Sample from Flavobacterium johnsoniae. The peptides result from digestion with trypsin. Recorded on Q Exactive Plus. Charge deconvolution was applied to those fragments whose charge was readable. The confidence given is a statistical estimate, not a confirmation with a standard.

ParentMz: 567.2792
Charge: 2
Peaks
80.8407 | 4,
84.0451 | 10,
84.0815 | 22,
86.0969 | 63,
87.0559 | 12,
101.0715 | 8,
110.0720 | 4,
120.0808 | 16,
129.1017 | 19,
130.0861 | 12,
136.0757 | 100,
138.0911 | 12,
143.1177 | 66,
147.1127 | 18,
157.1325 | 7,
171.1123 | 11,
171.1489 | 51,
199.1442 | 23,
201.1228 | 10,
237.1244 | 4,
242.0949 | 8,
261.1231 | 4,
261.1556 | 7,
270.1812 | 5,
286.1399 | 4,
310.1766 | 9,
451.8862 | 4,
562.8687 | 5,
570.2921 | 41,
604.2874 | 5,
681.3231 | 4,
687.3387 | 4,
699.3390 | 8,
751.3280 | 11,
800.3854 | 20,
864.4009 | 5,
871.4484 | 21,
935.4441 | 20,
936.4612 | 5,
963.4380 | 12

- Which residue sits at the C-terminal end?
  K (lysine).

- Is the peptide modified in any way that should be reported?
  None.

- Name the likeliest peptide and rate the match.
  GLYTEPYYK
Posterior probability: 99%
Other possibilities: none

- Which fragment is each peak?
  147.1127	y1
310.1766	y2
570.2921	y4
699.3390	y5
800.3854	y6
963.4380	y7
171.1123	b2
129.1017	y1-H2O
130.0861	y1-NH3
681.3231	y5-H2O
143.1177	a2
261.1231	PY internal
84.0451	immonium E-H2O
84.0815	immonium K-NH3
86.0969	immonium L/I
136.0757	immonium Y

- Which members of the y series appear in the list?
  y1, y2, y4, y5, y6 and y7.

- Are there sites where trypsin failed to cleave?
  Missed sites: 0.